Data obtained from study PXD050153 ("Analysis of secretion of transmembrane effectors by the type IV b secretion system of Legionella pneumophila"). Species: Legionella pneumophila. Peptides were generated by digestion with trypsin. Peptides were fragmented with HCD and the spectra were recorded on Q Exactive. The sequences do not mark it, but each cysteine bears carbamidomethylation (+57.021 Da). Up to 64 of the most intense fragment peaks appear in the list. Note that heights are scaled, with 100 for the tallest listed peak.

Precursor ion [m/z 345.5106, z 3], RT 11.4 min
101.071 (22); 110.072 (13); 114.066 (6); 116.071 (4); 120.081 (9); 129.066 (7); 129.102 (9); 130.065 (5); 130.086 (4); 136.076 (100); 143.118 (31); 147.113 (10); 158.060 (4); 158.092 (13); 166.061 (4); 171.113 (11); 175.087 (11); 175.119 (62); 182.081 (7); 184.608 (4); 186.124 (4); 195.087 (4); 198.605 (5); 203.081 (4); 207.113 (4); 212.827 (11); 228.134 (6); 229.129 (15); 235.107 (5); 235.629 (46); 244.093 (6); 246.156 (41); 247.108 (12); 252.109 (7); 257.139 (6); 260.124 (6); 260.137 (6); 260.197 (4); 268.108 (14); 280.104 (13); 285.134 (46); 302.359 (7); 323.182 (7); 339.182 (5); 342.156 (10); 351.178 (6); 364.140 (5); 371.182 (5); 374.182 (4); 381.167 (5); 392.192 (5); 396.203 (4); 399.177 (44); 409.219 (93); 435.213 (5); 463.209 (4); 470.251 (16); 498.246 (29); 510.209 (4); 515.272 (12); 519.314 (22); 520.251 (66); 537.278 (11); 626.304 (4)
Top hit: FHGGVQYAR (confidence 99%)
Molecular formula: C47H67N15O12
Mass error: +0.6 ppm
Share of listed intensity explained: 66%
Bonds covered: 7 of 8
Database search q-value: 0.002
Measured neutral mass: 1033.510 Da
Order not fixed by the main ion series: F1-H2
Peak assignments: 136.076 immonium Y, 409.219 y3, 520.251 y4-NH3, 175.119 y1, 285.134 b2, 399.177 b4, 246.156 y2, 498.246 b5, 101.071 immonium Q, 470.251 a5, 229.129 y2-NH3, 158.092 y1-NH3, 110.072 immonium H, 537.278 y4, 342.156 b3, 120.081 immonium F, 252.109 HGG internal, 351.178 HGGV internal, 257.139 a2, 228.134 VQ internal, 392.192 y3-NH3, 381.167 b4-H2O, 235.107 YA internal, 371.182 a4, 207.113 YA-CO internal, 195.087 HG internal, 626.304 b6